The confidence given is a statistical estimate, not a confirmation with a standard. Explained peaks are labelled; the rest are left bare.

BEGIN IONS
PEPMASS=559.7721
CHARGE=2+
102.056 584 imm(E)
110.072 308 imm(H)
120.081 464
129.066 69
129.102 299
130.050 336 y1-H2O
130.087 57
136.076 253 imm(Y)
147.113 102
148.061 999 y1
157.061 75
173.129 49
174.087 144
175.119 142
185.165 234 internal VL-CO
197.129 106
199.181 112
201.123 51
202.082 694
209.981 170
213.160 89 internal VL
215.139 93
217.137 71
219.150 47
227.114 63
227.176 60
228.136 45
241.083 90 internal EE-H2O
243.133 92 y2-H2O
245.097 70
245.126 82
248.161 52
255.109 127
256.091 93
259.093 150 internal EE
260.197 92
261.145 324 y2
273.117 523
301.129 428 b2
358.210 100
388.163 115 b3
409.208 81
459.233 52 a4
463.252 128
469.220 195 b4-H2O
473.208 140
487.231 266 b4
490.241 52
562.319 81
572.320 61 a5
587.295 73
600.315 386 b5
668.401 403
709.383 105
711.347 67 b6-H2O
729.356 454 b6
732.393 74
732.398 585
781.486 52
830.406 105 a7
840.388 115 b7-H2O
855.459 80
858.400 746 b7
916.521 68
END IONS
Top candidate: HYSVLEEIE, probability 0.99
Mods: none | Mass error: +0.4 ppm | Bond coverage: 7 of 8 | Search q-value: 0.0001 | Source protein: Redox-sensing transcriptional repressor Rex (rex, O05521) | Location: 207-215 | Taxon: Bacillus subtilis | Residues the ladder does not order: H1-Y2

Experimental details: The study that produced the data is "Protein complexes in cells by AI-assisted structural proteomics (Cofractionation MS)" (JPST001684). The sample material stems from Bacillus subtilis subsp. subtilis str. 168. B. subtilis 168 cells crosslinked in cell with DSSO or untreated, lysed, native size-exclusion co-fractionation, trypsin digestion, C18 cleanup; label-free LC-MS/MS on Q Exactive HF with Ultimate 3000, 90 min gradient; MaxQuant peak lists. Sample details: strain: 168. Proteins were proteolysed with trypsin.